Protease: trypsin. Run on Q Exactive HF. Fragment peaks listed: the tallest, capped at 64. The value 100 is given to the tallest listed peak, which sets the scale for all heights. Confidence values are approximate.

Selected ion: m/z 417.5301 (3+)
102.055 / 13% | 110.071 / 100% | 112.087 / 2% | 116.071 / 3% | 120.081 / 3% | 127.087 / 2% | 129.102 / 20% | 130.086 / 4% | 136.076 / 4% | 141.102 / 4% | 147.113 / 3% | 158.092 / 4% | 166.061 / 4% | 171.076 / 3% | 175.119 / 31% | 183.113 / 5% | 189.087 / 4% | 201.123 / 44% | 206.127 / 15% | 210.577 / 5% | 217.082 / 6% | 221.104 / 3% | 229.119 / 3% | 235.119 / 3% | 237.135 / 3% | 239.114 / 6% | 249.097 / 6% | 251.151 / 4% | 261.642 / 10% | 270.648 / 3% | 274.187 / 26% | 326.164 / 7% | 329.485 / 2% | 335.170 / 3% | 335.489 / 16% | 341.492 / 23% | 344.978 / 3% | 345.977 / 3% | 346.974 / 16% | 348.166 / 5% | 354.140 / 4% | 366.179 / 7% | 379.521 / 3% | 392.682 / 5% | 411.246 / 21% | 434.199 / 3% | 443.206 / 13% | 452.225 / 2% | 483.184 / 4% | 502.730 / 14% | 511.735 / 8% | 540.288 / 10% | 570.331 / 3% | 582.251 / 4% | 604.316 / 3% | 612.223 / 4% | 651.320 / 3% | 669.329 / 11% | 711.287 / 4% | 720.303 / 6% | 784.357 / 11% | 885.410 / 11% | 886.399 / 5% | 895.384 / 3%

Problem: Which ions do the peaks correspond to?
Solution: {"y(1)": 175.119, "y(2)": 274.187, "y(3)": 411.246, "y(3)^2": 206.127, "y(4)": 540.288, "y(4)^2": 270.648, "y(5)": 669.329, "y(5)^2": 335.170, "y(6)": 784.357, "y(6)^2": 392.682, "y(7)": 885.410, "y(7)^2": 443.206, "y(8)^2": 511.735, "y(8)^3": 341.492, "b(2)": 229.119, "b(3)": 366.179, "b(5)": 582.251, "b(6)": 711.287, "y(1)-NH3": 158.092, "y(4)-H2O^2": 261.642, "y(5)-H2O": 651.320, "y(5)-H2O^2": 326.164, "y(7)-H2O^2": 434.199, "y(8)-H2O^2": 502.730, "b(3)-H2O": 348.166, "a(2)": 201.123, "internal TD-CO": 189.087, "internal TD": 217.082, "internal HT-H2O": 221.104, "internal HV": 237.135, "internal HT": 239.114, "internal LH": 251.151, "internal HTD": 354.140, "internal HTDE": 483.184, "Imm-E": 102.055, "Imm-H": 110.071, "Imm-R-NH3": 112.087}

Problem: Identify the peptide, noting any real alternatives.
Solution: DLHTDEEHVR 99%